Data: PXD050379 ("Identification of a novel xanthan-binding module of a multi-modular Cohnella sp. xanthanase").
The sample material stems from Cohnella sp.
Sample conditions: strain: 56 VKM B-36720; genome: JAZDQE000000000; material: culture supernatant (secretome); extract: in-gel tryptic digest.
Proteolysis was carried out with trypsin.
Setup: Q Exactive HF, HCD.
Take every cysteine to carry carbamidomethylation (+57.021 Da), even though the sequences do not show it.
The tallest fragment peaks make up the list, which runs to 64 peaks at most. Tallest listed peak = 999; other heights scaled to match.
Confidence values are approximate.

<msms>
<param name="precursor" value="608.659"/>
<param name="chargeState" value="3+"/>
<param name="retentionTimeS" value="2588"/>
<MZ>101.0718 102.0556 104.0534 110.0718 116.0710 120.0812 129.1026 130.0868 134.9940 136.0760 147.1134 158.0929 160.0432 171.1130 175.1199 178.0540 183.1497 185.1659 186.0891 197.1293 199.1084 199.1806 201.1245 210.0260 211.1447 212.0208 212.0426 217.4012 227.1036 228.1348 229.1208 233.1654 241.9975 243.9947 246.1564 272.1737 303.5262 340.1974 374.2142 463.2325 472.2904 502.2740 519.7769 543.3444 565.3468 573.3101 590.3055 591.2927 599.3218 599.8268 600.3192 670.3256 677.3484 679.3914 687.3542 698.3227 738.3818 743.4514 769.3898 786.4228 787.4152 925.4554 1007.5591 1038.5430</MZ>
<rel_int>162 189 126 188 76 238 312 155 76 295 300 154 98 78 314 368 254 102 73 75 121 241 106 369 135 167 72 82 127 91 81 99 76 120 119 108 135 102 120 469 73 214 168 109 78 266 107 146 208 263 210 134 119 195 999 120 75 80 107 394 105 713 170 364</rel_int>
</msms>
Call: TPRPINMDLVNAQQAR (confident)
Chemical formula: C76H130N26O24S; Calculated mass: 1822.9472 Da; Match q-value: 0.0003; Protein match: DNA topoisomerase 1 (topA, A0ABT6THC6); Order not fixed by the main ion series: T1-P2, R3-I5, M7-D8
Assigned peaks: 687.35 = y6 | 925.46 = b8 | 463.23 = b8++ | 786.42 = y7 | 1038.54 = b9 | 175.12 = y1 | 573.31 = y5 | 183.15 = int(PI-CO) | 502.27 = y4 | 679.39 = b6 | 519.78 = b9++ | 101.07 = imm(Q) | 158.09 = y1-NH3 | 211.14 = int(PI) | 670.33 = y6-NH3 | 104.05 = imm(M) | 199.11 = b2 | 374.21 = y3 | 246.16 = y2 | 769.39 = y7-NH3 | 201.12 = int(DL-CO) | 340.20 = b6++ | 228.13 = int(IN) | 229.12 = int(DL) | 565.35 = b5 | 171.11 = a2 | 186.09 = int(NA)